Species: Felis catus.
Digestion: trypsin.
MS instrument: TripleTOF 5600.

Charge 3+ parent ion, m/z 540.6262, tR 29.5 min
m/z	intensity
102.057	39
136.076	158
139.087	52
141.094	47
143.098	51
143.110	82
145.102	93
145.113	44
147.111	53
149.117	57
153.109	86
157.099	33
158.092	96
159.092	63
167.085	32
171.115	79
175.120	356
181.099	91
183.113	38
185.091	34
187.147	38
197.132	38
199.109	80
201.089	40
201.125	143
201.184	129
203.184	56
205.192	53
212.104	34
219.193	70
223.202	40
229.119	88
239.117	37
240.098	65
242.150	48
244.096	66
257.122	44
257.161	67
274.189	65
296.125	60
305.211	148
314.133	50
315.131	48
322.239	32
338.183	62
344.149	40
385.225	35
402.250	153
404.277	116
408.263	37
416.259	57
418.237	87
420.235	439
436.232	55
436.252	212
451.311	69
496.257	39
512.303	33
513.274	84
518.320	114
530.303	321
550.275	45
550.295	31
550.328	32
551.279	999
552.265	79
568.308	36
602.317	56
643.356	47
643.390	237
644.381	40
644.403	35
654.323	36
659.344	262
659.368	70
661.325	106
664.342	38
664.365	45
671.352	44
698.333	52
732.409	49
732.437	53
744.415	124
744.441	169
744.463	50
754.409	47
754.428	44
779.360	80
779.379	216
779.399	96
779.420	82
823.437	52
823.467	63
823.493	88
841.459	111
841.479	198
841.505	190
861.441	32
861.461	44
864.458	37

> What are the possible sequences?
[iTRAQ8plex]-MDIDPTIQQVR (firm, 99%)

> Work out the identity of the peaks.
{"158.092": "y1-NH3", "175.120": "y1", "257.161": "y2-NH3", "274.189": "y2", "296.125": "internal DPT-H2O", "305.211": "whole tag", "314.133": "internal DPT", "344.149": "internal DID", "385.225": "y3-NH3", "402.250": "y3", "408.263": "a1", "436.252": "b1", "513.274": "y4-NH3", "530.303": "y4", "551.279": "b2", "568.308": "internal PTIQQ", "643.390": "y5", "664.365": "b3", "744.441": "y6", "779.399": "b4", "823.467": "y7-H2O", "841.479": "y7"}

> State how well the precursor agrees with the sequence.
m/z (calc) = 540.6291; error = -5.4 ppm.

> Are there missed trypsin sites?
Zero.